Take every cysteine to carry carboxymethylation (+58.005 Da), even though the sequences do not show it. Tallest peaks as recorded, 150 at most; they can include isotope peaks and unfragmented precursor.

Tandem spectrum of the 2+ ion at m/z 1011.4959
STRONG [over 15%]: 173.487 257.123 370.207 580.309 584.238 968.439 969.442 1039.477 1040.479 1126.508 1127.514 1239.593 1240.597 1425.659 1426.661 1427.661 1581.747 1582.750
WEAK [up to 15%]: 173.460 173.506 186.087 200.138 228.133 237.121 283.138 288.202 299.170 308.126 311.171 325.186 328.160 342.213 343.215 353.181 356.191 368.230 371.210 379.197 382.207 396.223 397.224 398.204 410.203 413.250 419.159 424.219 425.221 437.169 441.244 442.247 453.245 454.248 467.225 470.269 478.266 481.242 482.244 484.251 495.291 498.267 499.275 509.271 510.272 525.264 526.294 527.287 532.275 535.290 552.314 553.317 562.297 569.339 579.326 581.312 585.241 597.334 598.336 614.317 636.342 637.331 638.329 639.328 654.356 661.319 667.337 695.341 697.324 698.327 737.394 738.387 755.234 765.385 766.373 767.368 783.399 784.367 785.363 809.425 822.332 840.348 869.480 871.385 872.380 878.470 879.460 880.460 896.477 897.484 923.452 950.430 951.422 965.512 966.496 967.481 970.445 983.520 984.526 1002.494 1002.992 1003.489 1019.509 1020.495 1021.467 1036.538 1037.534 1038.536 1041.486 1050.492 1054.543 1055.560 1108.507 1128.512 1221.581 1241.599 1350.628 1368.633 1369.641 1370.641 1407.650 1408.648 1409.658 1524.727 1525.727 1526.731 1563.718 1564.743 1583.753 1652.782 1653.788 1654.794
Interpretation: AANLAGVGELSAPSSLFECK
How sure: 0.99
Mods: only the fixed ones
Theoretical neutral mass: 2020.9776 Da
Precursor mass error: -0.2 ppm
Share of listed intensity explained: 80%
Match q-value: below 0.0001
Matched peaks:
y8+: 968.439
y13+: 1425.659
y13+ iso1: 1426.661
y10+: 1126.508
y8+ iso1: 969.442
y15+ iso1: 1582.750
y15+: 1581.747
y9+: 1039.477
y10+ iso1: 1127.514
b7-NH3+: 580.309
y11+: 1239.593
y13+ iso2: 1427.661
y11+ iso1: 1240.597
b3+: 257.123
b4+: 370.207
y9+ iso1: 1040.479
y4+: 584.238
b6-NH3+: 481.242
y16+ iso1: 1653.788
y16+: 1652.782
y15+ iso2: 1583.753
b7+: 597.334
y12+: 1368.633
b5+: 441.244
b6+: 498.267
y8+ iso2: 970.445
b7-NH3+ iso1: 581.312
y14+: 1524.727
a4+: 342.213
y14+ iso1: 1525.727
y12+ iso1: 1369.641
y10+ iso2: 1128.512
y2+: 308.126
b4-NH3+: 353.181
y11+ iso2: 1241.599
b9+: 783.399
b5-NH3+: 424.219
internal ANL: 299.170
y16+ iso2: 1654.794
a5+: 413.250
b10-NH3+: 879.460
y3+: 437.169
b10+: 896.477
b9-NH3+: 766.373
y5+: 697.324
prec-H2O++ iso1: 1002.992
internal NL: 228.133
prec-H2O++ iso2: 1003.489
y13-H2O+: 1407.650
y8-H2O+: 950.430
prec-H2O++: 1002.494
b8-NH3+: 637.331
b8+: 654.356
b12-NH3+: 1037.534
y4+ iso1: 585.241
y3-H2O+: 419.159
y9+ iso2: 1041.486
b7+ iso1: 598.336
internal NL-CO: 200.138
a7+: 569.339
y8-NH3+: 951.422
y13-H2O+ iso1: 1408.648
internal PSSLFE: 661.319
b12-H2O+: 1036.538
b4+ iso1: 371.210
b6-NH3+ iso1: 482.244
b11+: 983.520
y14+ iso2: 1526.731
y7+: 871.385
y12+ iso2: 1370.641
b10+ iso1: 897.484
b5+ iso1: 442.247
b8-NH3+ iso1: 638.329
b9-H2O+: 765.385
b11-NH3+: 966.496
b7-H2O+: 579.326
internal NLAG: 356.191
b12+: 1054.543
y9-H2O+: 1021.467
b10-H2O+: 878.470
b5-NH3+ iso1: 425.221
y5+ iso1: 698.327
y10-H2O+: 1108.507
a4+ iso1: 343.215
b8-H2O+: 636.342
b10-NH3+ iso1: 880.460
y12-H2O+: 1350.628
b11+ iso1: 984.526
internal PSSLF: 532.275
y11-H2O+: 1221.581
a6+: 470.269
b11-H2O+: 965.512
b12-NH3+ iso1: 1038.536
internal AN: 186.087
b8-NH3+ iso2: 639.328
y13-H2O+ iso2: 1409.658

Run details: Source species: Sus scrofa. Experimental condition: material: vocal fold; treatment: native (not decellularized). The proteins were cleaved with trypsin. For these measurements the instrument was Orbitrap Fusion.